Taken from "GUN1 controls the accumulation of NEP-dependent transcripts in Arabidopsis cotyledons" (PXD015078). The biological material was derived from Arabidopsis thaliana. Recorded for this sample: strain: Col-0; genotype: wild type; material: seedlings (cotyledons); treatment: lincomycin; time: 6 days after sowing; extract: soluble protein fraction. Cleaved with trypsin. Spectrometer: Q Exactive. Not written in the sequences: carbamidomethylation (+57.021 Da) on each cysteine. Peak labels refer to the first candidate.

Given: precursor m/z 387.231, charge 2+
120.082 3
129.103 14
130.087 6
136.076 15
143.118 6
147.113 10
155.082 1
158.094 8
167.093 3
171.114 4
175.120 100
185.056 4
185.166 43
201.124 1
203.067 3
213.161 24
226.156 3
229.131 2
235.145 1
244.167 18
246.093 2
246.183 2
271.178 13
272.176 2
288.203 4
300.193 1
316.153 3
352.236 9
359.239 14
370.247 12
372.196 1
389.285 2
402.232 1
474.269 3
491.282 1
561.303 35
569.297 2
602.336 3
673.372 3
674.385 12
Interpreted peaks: y1 (175.120) | y3 (359.239) | y4 (474.269) | y5 (561.303) | y6 (674.385) | b2 (213.161) | b3 (300.193) | y1-NH3 (158.094) | y2-NH3 (229.131) | a2 (185.166) | SD-H2O internal (185.056) | LS internal (201.124) | SD internal (203.067) | LSD internal (316.153)
Suggested sequence: VLSDIAR - 75%; VLSDALR - 5%
The fragments do not clearly separate these candidates.
Measured neutral mass: 772.447 Da